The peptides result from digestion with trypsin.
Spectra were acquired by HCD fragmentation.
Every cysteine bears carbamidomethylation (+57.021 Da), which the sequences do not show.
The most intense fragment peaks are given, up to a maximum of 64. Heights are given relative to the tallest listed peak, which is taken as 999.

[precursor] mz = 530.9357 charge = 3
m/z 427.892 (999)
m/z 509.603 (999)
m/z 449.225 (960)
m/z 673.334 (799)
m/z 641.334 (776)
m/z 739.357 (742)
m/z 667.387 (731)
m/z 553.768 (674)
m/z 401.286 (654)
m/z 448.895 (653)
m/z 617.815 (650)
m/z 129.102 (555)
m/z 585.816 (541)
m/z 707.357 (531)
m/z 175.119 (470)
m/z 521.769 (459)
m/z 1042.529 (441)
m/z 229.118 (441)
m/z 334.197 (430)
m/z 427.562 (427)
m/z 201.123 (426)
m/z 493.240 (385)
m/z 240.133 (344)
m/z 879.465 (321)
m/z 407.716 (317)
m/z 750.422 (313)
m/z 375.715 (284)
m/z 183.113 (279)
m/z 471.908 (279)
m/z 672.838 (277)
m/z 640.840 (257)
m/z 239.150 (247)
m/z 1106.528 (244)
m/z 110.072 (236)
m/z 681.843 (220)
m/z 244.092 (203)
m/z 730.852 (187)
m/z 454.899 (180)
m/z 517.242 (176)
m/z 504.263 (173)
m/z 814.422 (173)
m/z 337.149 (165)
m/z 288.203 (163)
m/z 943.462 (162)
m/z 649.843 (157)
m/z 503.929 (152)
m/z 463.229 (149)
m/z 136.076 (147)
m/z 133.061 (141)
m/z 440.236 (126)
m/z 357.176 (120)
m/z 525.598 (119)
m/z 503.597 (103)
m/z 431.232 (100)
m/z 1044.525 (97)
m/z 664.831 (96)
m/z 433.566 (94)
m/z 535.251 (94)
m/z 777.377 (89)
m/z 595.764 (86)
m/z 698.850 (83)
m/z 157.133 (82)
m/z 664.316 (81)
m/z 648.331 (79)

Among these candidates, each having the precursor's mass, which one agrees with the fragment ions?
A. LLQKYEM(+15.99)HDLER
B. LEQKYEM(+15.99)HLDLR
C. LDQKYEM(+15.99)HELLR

Candidate C. A count of matched b and y ions gives 2 for A, 3 for B and 18 for C.

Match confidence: near certain, 99%
Explained peaks: 110.072 = imm. H; 136.076 = imm. Y; 175.119 = y1; 201.123 = a2; 229.118 = b2; 244.092 = internal DQ; 288.203 = y2; 334.197 = y5²⁺; 357.176 = b3; 375.715 = y6-CH4SO²⁺; 401.286 = y3; 407.716 = y6²⁺; 454.899 = y10³⁺; 463.229 = y7-H2O²⁺; 493.240 = y11³⁺; 509.603 = p-CH4SO³⁺; 521.769 = y8-CH4SO²⁺; 535.251 = internal DQKY; 553.768 = y8²⁺; 585.816 = y9-CH4SO²⁺; 595.764 = b9²⁺; 617.815 = y9²⁺; 648.331 = b5; 649.843 = y10-CH4SO²⁺; 667.387 = y5; 672.838 = y10-H2O²⁺; 673.334 = y10-NH3²⁺; 681.843 = y10²⁺; 707.357 = y11-CH4SO²⁺; 739.357 = y11²⁺; 750.422 = y6-CH4SO; 777.377 = b6; 814.422 = y6; 879.465 = y7-CH4SO; 943.462 = y7; 1042.529 = y8-CH4SO; 1106.528 = y8